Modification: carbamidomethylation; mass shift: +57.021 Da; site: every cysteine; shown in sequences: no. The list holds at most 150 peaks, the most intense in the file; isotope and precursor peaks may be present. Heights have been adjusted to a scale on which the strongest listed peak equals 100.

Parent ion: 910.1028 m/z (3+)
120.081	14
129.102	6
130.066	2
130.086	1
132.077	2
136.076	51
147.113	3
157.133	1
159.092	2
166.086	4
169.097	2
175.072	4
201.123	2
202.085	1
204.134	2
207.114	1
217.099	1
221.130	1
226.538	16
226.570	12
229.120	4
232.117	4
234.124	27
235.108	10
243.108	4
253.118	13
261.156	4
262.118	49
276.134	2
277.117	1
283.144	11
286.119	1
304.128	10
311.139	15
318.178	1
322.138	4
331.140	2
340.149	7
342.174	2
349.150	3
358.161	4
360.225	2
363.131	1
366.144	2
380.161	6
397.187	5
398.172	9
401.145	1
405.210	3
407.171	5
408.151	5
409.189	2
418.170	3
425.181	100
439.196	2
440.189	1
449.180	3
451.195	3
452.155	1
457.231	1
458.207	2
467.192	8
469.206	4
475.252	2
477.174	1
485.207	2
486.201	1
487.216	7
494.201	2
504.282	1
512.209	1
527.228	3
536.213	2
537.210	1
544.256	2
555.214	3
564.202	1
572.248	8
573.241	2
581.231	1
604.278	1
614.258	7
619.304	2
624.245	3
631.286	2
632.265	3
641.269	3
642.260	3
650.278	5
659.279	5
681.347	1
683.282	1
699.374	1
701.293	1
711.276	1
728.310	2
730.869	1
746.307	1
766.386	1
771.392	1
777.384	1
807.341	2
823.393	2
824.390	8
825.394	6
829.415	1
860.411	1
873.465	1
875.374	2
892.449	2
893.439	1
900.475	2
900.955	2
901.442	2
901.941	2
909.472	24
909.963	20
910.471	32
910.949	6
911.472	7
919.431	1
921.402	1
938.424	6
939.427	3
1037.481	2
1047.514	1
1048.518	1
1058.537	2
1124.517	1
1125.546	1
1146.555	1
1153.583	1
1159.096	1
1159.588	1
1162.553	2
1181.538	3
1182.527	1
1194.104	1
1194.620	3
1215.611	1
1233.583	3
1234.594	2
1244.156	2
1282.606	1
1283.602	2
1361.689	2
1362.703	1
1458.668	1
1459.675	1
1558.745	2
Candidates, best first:
1. LDISGNVEQLTFETGSVDGFDVSNGK, fairly confident, 90%
Formula: C117H182N30O45
Monoisotopic mass: 2727.2875 Da
Precursor error: -0.4 ppm
Organism: Fervidobacterium pennivorans
Precursor neutral mass: 2727.287 Da
Annotated peaks: 120.081 immonium F, 938.424 y9, 129.102 y1-H2O, 229.120 b2, 405.210 y4, 147.113 y1, 1181.538 y12, 939.427 y9 13C, 823.393 y8, 1037.481 y10, 619.304 y6, 201.123 a2, 204.134 y2, 1283.602 y13 13C, 681.347 b7-H2O, 1124.517 y11, 318.178 y3, 699.374 b7, 504.282 y5, 130.086 y1-NH3, 1282.606 y13, 921.402 y9-NH3, 766.386 y7, 1153.583 b11-NH3

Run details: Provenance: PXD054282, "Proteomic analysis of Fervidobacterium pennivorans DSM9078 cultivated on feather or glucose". Sample from Fervidobacterium pennivorans DSM 9078. The sample: strain: DSM 9078; genome: CP003260. Proteolysis: trypsin. Data were collected on Orbitrap Exploris 480.